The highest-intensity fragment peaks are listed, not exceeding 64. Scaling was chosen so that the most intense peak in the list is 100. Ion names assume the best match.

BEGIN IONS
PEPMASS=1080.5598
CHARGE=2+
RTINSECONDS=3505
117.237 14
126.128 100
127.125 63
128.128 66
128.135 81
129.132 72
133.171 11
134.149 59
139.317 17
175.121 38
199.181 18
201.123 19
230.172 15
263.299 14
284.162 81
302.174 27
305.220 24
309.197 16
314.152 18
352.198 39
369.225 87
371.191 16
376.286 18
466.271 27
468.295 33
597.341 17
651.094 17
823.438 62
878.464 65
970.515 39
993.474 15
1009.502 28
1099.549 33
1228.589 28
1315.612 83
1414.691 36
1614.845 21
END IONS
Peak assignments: 369.23 -> y3; 1315.61 -> y11; 284.16 -> b3-H2O; 823.44 -> y7; 352.20 -> y3-NH3; 970.52 -> y8; 175.12 -> y1; 1414.69 -> y12; 1099.55 -> y9; 468.30 -> y4; 1228.59 -> y10; 302.17 -> b3; 201.12 -> internal-SL; 597.34 -> y5
ID: TSLIMSLVSEEFPEEVPPR
Estimated probability: 0.90
Chemical formula: C96H154N22O32S; Calculated monoisotopic mass: 2159.0820 Da; Error: +10.7 ppm; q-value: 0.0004; From protein: Mitochondrial Rho GTPase 1 (Rhot1, Q8BG51); Neutral mass: 2159.105 Da; Order not fixed by the main ion series: T1-L3, I4-L7, P13-E14

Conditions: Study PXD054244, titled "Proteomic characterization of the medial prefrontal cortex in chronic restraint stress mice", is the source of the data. The biological source of the sample is Mus musculus. Conditions of this sample: material: medial prefrontal cortex. The protease used was trypsin. Acquired on Orbitrap Fusion Lumos.